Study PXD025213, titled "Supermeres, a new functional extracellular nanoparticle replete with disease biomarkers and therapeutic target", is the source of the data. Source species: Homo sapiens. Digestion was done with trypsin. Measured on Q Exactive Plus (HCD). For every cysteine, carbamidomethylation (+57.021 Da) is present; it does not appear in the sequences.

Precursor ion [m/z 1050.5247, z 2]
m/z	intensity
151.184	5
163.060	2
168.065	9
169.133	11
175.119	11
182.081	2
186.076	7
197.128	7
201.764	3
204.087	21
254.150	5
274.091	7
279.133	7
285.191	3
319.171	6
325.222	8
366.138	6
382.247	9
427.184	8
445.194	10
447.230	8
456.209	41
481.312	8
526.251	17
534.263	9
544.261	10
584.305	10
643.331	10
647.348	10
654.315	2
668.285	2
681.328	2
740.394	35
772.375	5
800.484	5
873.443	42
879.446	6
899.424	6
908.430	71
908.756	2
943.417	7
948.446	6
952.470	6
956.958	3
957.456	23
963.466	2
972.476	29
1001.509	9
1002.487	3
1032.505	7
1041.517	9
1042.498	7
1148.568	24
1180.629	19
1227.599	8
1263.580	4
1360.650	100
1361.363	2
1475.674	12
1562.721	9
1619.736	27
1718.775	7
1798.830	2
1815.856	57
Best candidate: GVKPVGSDPDFQPELSGAGSR [99%]
Modified residues: none
Formula: C90H142N26O32
Theoretical neutral mass: 2099.0283 Da
Precursor mass error: +3.1 ppm
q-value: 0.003
Protein: Thioredoxin-like protein 1 (TXNL1, O43396)
Location: 3-23
Measured neutral mass: 2099.035 Da
Order not shown by the fragments: G1-V2, P9-D10, P13-E14, G17-A18, G19-S20
Marked peaks:
151.184	5	n/a
163.060	2	n/a
168.065	9	n/a
169.133	11	internal PV-CO
175.119	11	y1
182.081	2	n/a
186.076	7	n/a
197.128	7	internal PV
201.764	3	n/a
204.087	21	n/a
254.150	5	internal PVG
274.091	7	n/a
279.133	7	n/a
285.191	3	b3
319.171	6	y3
325.222	8	internal VKP
366.138	6	n/a
382.247	9	b4
427.184	8	n/a
445.194	10	n/a
447.230	8	y5
456.209	41	internal PVGSD
481.312	8	b5
526.251	17	n/a
534.263	9	y6
544.261	10	n/a
584.305	10	n/a
643.331	10	n/a
647.348	10	y7
654.315	2	b13-NH3^2
668.285	2	n/a
681.328	2	n/a
740.394	35	b8
772.375	5	n/a
800.484	5	n/a
873.443	42	y9
879.446	6	n/a
899.424	6	y18-H2O^2
908.430	71	y18^2
908.756	2	n/a
943.417	7	n/a
948.446	6	n/a
952.470	6	b10
956.958	3	n/a
957.456	23	n/a
963.466	2	b20^2
972.476	29	y19^2
1001.509	9	y10
1002.487	3	n/a
1032.505	7	n/a
1041.517	9	precursor-H2O^2
1042.498	7	n/a
1148.568	24	y11
1180.629	19	n/a
1227.599	8	b12
1263.580	4	n/a
1360.650	100	y13
1361.363	2	n/a
1475.674	12	y14
1562.721	9	y15
1619.736	27	y16
1718.775	7	n/a
1798.830	2	y18-NH3
1815.856	57	y18